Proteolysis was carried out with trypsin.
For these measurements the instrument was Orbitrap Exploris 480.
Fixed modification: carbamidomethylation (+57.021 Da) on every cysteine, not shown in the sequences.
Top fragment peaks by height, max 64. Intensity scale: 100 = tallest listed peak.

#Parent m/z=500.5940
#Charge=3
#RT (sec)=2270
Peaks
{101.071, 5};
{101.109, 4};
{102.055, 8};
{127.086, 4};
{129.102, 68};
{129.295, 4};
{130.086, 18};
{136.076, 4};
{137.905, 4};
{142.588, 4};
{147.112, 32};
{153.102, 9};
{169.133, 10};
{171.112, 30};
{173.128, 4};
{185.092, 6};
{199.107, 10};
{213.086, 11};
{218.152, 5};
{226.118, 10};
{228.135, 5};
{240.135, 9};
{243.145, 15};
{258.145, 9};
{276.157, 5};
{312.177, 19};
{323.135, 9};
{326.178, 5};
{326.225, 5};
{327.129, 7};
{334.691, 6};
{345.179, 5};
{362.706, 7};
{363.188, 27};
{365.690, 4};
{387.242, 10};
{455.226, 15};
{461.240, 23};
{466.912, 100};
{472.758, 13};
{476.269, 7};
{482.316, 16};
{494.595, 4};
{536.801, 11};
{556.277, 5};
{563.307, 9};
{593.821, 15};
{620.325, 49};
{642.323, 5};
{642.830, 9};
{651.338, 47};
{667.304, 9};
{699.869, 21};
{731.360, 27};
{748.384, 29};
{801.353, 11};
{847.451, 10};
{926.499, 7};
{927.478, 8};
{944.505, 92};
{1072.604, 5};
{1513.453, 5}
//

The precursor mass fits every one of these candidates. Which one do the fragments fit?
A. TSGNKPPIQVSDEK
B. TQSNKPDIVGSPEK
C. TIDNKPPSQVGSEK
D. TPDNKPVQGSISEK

Select D (TPDNKPVQGSISEK).

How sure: 99%
What each peak is: immonium Q at 101.07, immonium E at 102.06, y1-H2O at 129.10, y1-NH3 at 130.09, y1 at 147.11, a2 at 171.11, PD-CO internal at 185.09, b2 at 199.11, PD internal at 213.09, VQ internal at 228.14, NK internal at 243.15, y2-H2O at 258.15, y2 at 276.16, PDN internal at 327.13, y3-H2O at 345.18, y3 at 363.19, y7-H2O^2 at 365.69, PDNK internal at 455.23, y13^3 at 466.91, y9^2 at 472.76, y4 at 476.27, prec-H2O^3 at 494.60, y10^2 at 536.80, b5 at 556.28, y5 at 563.31, y11^2 at 593.82, y6 at 620.33, y12-H2O^2 at 642.32, y12-NH3^2 at 642.83, y12^2 at 651.34, y13^2 at 699.87, y7-NH3 at 731.36, y7 at 748.38, y8 at 847.45, y9-H2O at 926.50, y9-NH3 at 927.48, y9 at 944.51, y10 at 1072.60